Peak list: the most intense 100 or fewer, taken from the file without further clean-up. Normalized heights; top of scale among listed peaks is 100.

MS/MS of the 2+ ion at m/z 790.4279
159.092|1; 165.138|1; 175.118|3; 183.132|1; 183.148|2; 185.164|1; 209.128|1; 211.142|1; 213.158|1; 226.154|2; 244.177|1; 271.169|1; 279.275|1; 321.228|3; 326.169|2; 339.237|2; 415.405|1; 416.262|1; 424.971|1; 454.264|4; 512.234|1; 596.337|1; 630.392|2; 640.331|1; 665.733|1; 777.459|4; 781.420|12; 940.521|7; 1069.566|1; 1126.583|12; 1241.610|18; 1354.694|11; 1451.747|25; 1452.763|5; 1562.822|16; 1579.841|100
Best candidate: KPLDGEYFTLQIR 0.99
PTMs: none
Molecular formula: C73H114N18O21
Monoisotopic mass: 1578.8406 Da
Precursor error: +0.4 ppm
Share of listed intensity explained: 89%
Bonds covered: 10 of 12
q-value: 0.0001
Protein's organism: Homo sapiens
Neutral mass: 1578.841 Da
Order not fixed by the main ion series: T9-L10, Q11-I12
Peak assignments: 175.118: y1, 183.148: int PL-CO, 209.128: b2-NH3, 211.142: int PL, 226.154: b2, 321.228: b3-H2O, 326.169: int PLD, 339.237: b3, 416.262: y3, 454.264: b4, 512.234: int PLDGE, 630.392: y5, 640.331: b6, 777.459: y6, 781.420: parent-H2O^2, 940.521: y7, 1069.566: y8, 1126.583: y9, 1241.610: y10, 1354.694: y11, 1451.747: y12, 1579.841: parent

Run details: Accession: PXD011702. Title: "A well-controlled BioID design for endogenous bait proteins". The analysed material came from Homo sapiens. Conditions of this sample: strain: HCT116; material: cells; treatment: doxorubicin and biotin; dose: doxorubicin 1 µM; biotin 50 µM; time: 24 h; medium: McCoy's 5A with dialyzed FBS; extract: streptavidin enrichment of biotinylated proteins. Peptides were generated by digestion with trypsin. Run on Q Exactive. Note that fragments of known charge are reported as if singly charged.